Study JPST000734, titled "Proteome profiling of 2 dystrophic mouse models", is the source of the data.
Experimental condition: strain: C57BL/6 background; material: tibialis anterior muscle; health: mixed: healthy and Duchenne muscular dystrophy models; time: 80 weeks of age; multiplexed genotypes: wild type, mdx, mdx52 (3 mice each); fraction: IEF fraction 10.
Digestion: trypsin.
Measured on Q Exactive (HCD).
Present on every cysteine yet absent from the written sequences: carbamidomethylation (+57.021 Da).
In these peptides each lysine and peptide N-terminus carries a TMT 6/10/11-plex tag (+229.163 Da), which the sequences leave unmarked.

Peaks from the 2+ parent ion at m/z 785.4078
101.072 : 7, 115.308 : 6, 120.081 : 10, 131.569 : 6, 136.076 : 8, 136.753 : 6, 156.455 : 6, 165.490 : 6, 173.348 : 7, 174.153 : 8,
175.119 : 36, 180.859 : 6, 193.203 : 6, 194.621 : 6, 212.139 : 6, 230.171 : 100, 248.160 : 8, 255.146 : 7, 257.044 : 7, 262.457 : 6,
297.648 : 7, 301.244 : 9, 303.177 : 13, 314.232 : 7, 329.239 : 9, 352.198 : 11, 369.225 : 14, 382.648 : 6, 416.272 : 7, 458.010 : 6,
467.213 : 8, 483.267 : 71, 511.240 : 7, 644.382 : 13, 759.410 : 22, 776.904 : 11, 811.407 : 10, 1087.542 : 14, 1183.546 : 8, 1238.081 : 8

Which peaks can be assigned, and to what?
175.119	y1
369.225	y3
483.267	y4
811.407	y7
329.239	b1
416.272	b2
644.382	b4
759.410	b5
1087.542	b8
255.146	y2-NH3
352.198	y3-NH3
301.244	a1
230.171	cleaved tag

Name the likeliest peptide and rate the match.
VSLDDVNDNPPR (99%)

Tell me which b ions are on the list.
b1, b2, b4, b5 and b8.

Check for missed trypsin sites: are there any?
Count: 0.

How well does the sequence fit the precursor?
+0.8 ppm, based on a calculated m/z of 785.4071.

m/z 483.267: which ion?
The peak at m/z 483.267 belongs to y4, i.e. the last 4 residues (NPPR), charge 1+.